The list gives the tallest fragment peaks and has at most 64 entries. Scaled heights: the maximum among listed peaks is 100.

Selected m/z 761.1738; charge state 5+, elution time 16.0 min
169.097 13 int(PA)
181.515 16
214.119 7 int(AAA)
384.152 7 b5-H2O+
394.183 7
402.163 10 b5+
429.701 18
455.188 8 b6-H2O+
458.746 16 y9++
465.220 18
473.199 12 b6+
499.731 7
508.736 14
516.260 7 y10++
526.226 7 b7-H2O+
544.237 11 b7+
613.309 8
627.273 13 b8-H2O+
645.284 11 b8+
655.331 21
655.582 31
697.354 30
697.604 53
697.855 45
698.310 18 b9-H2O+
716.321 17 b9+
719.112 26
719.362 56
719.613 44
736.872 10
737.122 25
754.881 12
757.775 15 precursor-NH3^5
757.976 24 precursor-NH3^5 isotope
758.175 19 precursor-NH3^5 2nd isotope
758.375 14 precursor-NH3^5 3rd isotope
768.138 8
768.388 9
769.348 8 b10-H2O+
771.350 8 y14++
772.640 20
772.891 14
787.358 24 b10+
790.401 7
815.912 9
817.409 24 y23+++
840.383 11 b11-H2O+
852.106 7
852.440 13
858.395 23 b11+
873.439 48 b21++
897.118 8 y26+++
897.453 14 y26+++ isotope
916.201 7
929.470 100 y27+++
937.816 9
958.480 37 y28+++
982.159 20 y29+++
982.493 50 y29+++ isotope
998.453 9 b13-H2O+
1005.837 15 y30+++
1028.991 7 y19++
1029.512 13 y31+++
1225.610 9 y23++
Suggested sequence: AADGSAATAAAASPAPAPAPKPAPLHM[Oxidation]TFDDGRGDGDVLK, highly likely, 90%
Modified residues: oxidation on M27; Molecular formula: C163H257N47O56S; Monoisotopic mass: 3800.8428 Da; Explained intensity: 55%; Backbone bonds with an ion: 15 of 39; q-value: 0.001; Source protein: Uncharacterized protein (CHLRE_01g038850v5, A0A2K3E781); Species: Chlamydomonas reinhardtii; Neutral mass: 3800.833 Da; Residues whose order the peaks leave open: A1-S5, A15-A17, P18-K21, P22-H26, M27-D30, G32-K40

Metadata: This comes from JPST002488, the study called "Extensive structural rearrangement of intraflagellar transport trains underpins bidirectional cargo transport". Species sampled: Chlamydomonas reinhardtii. The study determines the structure of retrograde intraflagellar transport trains in Chlamydomonas cilia using cryo-electron tomography and in situ cross-linking mass spectrometry. Cilia from a temperature-sensitive dynein-2 mutant, shifted to the restrictive temperature to enrich retrograde trains, were cross-linked with DSSO during deciliation. Size-exclusion fractions of the digest were analysed by LC-MS in two independent preparations. Recorded for this sample: strain: CC-4422 (dhc1b-3, mt+); genotype: dhc1b-3 temperature-sensitive dynein-2 heavy chain mutant; material: cilia; treatment: 34 °C for 10 hours, in situ DSSO cross-linking; medium: Tris-acetate-phosphate (TAP); extract: DSSO cross-linked peptides, size exclusion chromatography fraction; fraction: SEC A3. Peptides were produced with trypsin as the protease. MS/MS acquired on Orbitrap Eclipse.